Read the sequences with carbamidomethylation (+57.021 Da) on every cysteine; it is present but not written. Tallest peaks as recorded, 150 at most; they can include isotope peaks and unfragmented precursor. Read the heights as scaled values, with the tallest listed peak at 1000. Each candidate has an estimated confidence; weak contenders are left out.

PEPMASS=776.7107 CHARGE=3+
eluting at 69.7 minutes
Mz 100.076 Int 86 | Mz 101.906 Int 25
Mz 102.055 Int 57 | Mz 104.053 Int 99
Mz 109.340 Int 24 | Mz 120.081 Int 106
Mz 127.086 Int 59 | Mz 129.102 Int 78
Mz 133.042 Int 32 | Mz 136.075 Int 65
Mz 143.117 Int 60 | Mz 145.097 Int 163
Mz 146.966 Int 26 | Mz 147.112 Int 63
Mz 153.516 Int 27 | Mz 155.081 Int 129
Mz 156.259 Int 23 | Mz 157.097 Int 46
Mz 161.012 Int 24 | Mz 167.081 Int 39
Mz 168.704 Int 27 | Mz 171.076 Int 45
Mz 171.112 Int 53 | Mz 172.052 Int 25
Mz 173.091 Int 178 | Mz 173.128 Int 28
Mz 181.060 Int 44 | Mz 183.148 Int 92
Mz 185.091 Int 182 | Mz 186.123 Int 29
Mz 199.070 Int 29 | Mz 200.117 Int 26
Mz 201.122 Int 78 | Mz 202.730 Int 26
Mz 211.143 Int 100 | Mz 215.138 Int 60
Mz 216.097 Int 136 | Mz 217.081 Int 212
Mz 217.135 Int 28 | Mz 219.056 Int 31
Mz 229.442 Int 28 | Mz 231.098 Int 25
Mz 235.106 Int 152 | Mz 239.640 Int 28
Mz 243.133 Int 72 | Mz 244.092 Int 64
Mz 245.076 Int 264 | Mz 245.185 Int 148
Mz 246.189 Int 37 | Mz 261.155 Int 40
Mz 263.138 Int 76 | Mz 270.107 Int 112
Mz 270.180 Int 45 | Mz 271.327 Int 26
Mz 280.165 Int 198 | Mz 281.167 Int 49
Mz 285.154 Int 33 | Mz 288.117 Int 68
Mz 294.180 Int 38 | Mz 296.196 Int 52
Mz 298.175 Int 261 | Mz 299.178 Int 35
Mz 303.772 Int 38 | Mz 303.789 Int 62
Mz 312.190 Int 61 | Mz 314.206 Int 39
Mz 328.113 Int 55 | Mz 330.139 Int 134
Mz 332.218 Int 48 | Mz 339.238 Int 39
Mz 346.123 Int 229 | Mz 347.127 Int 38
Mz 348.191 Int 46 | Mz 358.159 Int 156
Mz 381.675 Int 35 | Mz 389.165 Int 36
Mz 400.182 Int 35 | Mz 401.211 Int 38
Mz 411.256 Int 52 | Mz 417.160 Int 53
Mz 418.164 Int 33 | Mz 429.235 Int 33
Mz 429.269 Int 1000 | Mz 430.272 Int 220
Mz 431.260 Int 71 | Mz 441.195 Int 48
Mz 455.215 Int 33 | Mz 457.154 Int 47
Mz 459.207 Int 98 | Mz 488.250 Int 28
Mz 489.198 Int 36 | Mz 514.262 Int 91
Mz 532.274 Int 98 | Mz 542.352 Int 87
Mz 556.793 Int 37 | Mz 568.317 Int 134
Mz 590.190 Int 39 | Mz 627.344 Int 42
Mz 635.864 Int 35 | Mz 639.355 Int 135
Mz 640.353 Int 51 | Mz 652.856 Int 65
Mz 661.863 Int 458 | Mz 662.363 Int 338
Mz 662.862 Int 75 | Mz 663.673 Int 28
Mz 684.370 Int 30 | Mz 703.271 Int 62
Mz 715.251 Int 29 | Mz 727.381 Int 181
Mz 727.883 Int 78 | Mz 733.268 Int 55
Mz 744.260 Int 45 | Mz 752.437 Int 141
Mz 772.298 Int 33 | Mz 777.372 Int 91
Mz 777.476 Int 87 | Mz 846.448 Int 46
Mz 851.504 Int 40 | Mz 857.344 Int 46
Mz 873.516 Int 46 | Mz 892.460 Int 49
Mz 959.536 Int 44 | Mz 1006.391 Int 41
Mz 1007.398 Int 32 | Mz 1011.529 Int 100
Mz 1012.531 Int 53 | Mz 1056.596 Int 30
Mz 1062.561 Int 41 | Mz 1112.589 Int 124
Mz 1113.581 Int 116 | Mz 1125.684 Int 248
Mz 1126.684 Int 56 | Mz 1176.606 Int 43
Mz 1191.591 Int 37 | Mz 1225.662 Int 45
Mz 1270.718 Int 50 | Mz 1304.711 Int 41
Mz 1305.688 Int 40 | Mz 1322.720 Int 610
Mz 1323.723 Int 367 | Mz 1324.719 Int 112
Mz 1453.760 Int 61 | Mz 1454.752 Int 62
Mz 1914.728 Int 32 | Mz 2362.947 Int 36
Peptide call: ATDETDELMPLTCVLAHGLNK
Assignment confidence: secure, 99%
Modified residues: only the fixed ones
Mass error: -1.5 ppm
Bond coverage: 15 of 20
Order not shown by the fragments: A1-T2, T5-L8, G18-L19
Fragment annotation:
147.112 y1
261.155 y2
431.260 y4
568.317 y5
639.355 y6
752.437 y7
851.504 y8
1011.529 y9
1112.589 y10
556.793 y10++
1225.662 y11
1322.720 y12
661.863 y12++
1453.760 y13
727.381 y13++
173.091 b2
288.117 b3
417.160 b4
1006.391 b9
129.102 y1-H2O
1304.711 y12-H2O
1305.688 y12-NH3
652.856 y12-H2O++
155.081 b2-H2O
270.107 b3-H2O
744.260 b7-H2O
857.344 b8-H2O
145.097 a2
389.165 a4
285.154 internal GLN
294.180 internal PLT-H2O
312.190 internal PLT
328.113 internal TDE-H2O
346.123 internal TDE
358.159 internal DEL
459.207 internal TDEL
489.198 internal DELM
684.370 internal PLTCVL
102.055 immonium E
104.053 immonium M
133.042 immonium C(cam)
347.127 internal TDE iso1
640.353 y6 iso1
662.363 y12++ iso1
662.862 y12++ iso2
727.883 y13++ iso1
1007.398 b9 iso1
1012.531 y9 iso1
1323.723 y12 iso1
1324.719 y12 iso2
1454.752 y13 iso1

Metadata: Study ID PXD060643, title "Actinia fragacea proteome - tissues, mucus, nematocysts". The analysed material came from Actinia fragacea. Recorded for this sample: extract: SDT buffer protein extract, trypsin digest. Protein cleavage by trypsin. Peptides were fragmented with HCD and the spectra were recorded on Q Exactive HF.